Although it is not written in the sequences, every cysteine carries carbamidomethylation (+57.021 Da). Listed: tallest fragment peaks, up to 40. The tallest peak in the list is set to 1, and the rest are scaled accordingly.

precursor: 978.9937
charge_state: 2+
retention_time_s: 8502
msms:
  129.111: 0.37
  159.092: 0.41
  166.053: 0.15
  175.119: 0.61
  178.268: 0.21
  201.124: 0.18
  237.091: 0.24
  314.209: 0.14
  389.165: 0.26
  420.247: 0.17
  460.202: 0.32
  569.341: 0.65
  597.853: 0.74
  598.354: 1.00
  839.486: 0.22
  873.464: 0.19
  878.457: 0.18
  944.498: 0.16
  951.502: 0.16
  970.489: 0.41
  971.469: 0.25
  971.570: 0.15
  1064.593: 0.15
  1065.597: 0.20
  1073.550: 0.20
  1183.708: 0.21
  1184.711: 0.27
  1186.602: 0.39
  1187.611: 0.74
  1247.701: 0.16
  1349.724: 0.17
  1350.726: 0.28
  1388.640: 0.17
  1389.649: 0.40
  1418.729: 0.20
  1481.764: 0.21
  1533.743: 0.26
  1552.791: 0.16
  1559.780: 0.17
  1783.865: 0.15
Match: MAWAMGDIIENRPPLSR [high, 90%]
Mods: none; Monoisotopic mass: 1955.9710 Da; Error: +1.0 ppm; Explained intensity: 49%; Bond coverage: 6 of 16; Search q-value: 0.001; Source protein: Probable oxidoreductase protein (RHE_CH03925, Q2K3B6); Protein positions: 258-274; Organism: Rhizobium etli; Measured neutral mass: 1955.973 Da; Residues whose order the peaks leave open: M1-W3, M5-D7, I8-E10, N11-R12, P13-S16
Labelled peaks: 159.092 (W immonium) | 175.119 (y1) | 389.165 (b3) | 460.202 (b4) | 569.341 (y5) | 597.853 (y10^2) | 598.354 (y10^2 M+1) | 839.486 (y7) | 951.502 (y8-17) | 970.489 (p-17^2) | 1064.593 (y9-17) | 1065.597 (y9-17 M+1) | 1349.724 (y12-17) | 1350.726 (y12-17 M+1) | 1388.640 (b12)

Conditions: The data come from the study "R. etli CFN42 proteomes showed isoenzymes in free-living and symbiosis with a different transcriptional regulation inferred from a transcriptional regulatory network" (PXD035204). The sample derives from Rhizobium etli CFN 42. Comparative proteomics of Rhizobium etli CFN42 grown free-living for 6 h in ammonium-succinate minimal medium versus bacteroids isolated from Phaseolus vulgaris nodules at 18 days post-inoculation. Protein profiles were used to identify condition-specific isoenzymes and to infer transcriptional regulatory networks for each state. Sample details: strain: CFN42; material: free-living cells; setting: free-living culture; time: 6 h growth; medium: minimal medium with ammonium chloride and succinate. Digestion: trypsin. Spectra were recorded on LTQ using HCD fragmentation.